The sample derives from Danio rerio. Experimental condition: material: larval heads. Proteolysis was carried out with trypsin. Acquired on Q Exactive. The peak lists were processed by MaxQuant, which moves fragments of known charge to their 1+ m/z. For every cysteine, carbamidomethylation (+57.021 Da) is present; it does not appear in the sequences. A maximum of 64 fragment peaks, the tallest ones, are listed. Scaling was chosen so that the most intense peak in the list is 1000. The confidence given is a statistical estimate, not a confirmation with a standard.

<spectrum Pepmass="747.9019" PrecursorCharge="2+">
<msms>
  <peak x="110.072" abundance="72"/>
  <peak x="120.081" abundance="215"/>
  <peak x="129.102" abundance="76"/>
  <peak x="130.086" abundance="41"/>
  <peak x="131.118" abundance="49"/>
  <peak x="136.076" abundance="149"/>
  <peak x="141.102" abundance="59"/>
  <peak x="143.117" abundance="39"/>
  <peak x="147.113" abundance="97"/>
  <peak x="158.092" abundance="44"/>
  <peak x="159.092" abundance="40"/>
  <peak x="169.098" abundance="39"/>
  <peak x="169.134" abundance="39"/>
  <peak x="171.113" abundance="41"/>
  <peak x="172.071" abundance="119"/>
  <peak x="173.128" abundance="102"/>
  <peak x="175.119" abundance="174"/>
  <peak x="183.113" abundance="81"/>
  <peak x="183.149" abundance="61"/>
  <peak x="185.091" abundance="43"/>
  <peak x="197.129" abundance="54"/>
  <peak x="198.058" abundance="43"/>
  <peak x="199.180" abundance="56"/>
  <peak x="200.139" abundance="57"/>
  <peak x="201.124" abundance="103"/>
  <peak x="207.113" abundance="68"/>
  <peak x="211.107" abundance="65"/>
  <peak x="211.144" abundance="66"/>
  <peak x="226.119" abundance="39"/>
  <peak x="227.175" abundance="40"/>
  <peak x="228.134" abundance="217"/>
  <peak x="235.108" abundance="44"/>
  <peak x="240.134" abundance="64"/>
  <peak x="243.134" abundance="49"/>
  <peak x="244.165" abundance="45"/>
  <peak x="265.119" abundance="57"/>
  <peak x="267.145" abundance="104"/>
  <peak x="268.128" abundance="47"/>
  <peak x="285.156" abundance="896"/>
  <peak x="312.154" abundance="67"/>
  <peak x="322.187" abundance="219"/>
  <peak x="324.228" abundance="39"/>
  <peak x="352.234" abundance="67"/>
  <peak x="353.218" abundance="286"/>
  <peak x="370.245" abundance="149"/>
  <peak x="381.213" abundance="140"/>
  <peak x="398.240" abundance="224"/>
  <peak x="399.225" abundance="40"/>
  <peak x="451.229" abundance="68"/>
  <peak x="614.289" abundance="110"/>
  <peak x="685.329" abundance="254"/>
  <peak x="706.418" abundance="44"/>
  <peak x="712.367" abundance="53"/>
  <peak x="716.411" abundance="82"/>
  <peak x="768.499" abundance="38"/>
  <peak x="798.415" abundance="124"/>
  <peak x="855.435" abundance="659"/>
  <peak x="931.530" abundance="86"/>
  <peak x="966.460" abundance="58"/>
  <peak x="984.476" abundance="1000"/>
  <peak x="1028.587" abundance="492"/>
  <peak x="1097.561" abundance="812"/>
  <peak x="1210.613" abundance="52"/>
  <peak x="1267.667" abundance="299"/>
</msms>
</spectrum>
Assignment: INGLIEGLAYEFR - 99%
Modified residues: none | Calculated mass: 1493.7878 Da | Share of listed intensity explained: 71% | Bonds covered: 11 of 12 | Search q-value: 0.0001 | From protein: Titin isoform X1 (ttn.1, A0AC58GHJ4) | Residues: 22161-22173 | Precursor neutral mass: 1493.789 Da | Stretches of unproven order: I1-N2
Fragment ions: y(8) 984.476; b(3) 285.156; y(9) 1097.561; y(7) 855.435; y(11) 1267.667; y(5) 685.329; b(4) 398.240; y(2) 322.187; b(2) 228.134; Imm-F 120.081; y(1) 175.119; Imm-Y 136.076; a(4) 370.245; b(4)-17 381.213; y(6) 798.415; internal-NG 172.071; y(4) 614.289; b(3)-18 267.145; y(3) 451.229; internal-AY-28 207.113; b(2)-17 211.107; y(8)-18 966.460; a(2) 200.139; internal-LI-28 199.180; internal-IE 243.134; b(3)-17 268.128; internal-AY 235.108; y(1)-17 158.092; internal-GL 171.113; internal-LI 227.175; internal-GL-28 143.117